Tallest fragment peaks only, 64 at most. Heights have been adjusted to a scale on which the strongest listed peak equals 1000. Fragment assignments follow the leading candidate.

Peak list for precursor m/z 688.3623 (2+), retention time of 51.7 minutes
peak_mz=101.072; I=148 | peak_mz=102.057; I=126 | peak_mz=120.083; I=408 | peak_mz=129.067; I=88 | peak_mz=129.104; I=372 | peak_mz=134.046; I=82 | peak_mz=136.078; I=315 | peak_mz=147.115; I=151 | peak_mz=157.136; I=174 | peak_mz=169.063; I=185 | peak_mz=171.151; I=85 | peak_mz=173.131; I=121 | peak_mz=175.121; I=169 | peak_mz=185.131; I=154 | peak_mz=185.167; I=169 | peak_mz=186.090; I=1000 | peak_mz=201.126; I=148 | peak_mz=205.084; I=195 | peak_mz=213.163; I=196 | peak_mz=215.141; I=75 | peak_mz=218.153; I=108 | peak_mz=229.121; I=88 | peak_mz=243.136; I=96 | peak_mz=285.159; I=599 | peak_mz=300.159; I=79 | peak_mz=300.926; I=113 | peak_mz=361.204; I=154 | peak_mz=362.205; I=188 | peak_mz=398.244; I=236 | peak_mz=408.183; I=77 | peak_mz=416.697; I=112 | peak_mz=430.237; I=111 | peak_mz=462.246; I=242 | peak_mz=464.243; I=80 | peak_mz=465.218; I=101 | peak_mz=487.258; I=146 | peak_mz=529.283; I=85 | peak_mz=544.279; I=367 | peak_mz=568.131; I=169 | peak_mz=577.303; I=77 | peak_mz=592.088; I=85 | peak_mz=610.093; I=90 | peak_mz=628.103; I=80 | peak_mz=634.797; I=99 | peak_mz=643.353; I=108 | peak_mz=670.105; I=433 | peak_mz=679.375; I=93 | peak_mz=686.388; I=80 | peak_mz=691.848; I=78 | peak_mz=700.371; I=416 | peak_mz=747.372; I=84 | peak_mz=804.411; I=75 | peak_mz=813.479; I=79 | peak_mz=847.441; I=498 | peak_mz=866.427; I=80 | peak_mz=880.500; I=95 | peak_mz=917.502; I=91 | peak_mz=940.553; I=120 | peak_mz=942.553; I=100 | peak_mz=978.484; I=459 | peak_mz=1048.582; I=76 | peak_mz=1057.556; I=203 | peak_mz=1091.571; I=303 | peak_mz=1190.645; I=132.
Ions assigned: 101.072 -> Q immonium; 120.083 -> F immonium; 129.104 -> y(1)-H2O; 147.115 -> y(1); 169.063 -> b(2)-NH3; 185.167 -> int. VL-CO; 186.090 -> b(2); 201.126 -> y(2)-NH3; 213.163 -> int. VL; 218.153 -> y(2); 285.159 -> b(3); 398.244 -> b(4); 430.237 -> y(4); 487.258 -> y(5); 529.283 -> b(5); 544.279 -> y(6); 643.353 -> y(7); 700.371 -> y(8); 847.441 -> y(9); 978.484 -> y(10); 1091.571 -> y(11); 1190.645 -> y(12)
Best hit: GQVLMFGVGGPDAK
Posterior probability: 99%
Formula: C61H98N16O18S | Monoisotopic mass: 1374.6966 Da | Share of listed intensity explained: 55% | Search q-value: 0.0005 | Organism: Leuconostoc gelidum | Measured neutral mass: 1374.710 Da | Termini: one end was not made by the enzyme | Stretches of unproven order: G1-Q2, P11-D12

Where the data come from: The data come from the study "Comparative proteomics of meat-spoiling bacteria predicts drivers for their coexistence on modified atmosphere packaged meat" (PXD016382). Sample conditions: material: bacterial cells; medium: meat simulation medium; time: exponential growth phase. Digestion was done with trypsin. Spectra were recorded on Q Exactive HF-X using HCD fragmentation.